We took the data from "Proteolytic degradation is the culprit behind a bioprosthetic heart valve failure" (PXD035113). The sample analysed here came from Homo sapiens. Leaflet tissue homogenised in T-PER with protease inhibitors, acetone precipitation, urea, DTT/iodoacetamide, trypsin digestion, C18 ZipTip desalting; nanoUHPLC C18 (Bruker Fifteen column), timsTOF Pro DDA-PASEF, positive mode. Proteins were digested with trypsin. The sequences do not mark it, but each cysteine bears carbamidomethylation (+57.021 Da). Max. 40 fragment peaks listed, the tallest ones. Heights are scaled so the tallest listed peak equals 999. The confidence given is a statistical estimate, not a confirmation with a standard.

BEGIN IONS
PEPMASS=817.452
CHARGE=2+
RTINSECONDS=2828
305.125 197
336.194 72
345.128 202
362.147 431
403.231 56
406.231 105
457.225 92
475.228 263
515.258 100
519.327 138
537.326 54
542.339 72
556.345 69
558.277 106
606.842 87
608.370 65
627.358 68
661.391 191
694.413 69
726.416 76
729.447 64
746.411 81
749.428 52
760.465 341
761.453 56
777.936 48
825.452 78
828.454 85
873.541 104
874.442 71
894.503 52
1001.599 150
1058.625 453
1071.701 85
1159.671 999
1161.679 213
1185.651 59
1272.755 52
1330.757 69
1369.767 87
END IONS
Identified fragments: 406.23 y4 | 661.39 y7 | 760.47 y8 | 873.54 y9 | 1001.60 y10 | 1058.63 y11 | 1159.67 y12 | 1272.76 y13 | 305.13 b3 | 362.15 b4 | 475.23 b5 | 874.44 b9 | 1369.77 y15-NH3 | 457.23 b5-H2O
Assignment: [Carbamyl]-GFGGLTGQIVAALSTAK
Confidence in the match: strong
Formula: C72H120N20O23; Calculated mass: 1632.8835 Da; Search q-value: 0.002; Organism: Homo sapiens; Order not fixed by the main ion series: G1-G3, A11-L13, S14-K17